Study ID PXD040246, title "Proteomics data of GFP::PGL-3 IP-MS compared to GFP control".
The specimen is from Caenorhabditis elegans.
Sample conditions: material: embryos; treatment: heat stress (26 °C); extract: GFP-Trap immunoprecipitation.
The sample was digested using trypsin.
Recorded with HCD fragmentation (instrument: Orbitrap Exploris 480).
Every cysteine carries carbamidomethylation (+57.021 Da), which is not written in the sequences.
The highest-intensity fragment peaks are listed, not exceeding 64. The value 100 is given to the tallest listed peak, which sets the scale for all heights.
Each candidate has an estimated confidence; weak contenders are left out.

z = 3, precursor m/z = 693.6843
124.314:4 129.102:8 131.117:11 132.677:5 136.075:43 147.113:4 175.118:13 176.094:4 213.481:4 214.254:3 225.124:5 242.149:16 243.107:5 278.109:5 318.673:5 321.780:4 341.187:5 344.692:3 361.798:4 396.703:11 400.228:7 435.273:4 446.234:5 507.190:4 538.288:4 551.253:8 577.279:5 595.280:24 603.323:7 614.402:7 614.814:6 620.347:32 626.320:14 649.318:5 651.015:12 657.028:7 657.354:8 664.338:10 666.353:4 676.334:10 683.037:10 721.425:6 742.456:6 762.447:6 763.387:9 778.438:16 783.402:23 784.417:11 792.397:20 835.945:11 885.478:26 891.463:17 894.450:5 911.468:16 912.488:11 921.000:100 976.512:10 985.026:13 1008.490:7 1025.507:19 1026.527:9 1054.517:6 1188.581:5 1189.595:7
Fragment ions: y1 +R 175.118 | y3 +FL 435.273 | y5 +GQ 620.347 | y6 +Y 783.402 | y7 +Q 911.468 | y8 +N 1025.507 | y9 +Y 1188.581 | b5 551.253 | b6 +I 664.338 | b7 +Q 792.397 | b7²⁺ 396.703 | b8 +V 891.463 | b8²⁺ 446.234 | b9 +Y 1054.517 | y5-NH3 603.323 | y7-NH3 894.450 | y8-NH3 1008.490 | a9 1026.527 | immonium Y 136.075 | y9+i 1189.595
Peptide: SPTHQIQVYNQYGQFLR - 99%
Elemental formula: C94H139N27O27; Matched intensity: 38%; Order not fixed by the main ion series: S1-Q5, G13-Q14, F15-L16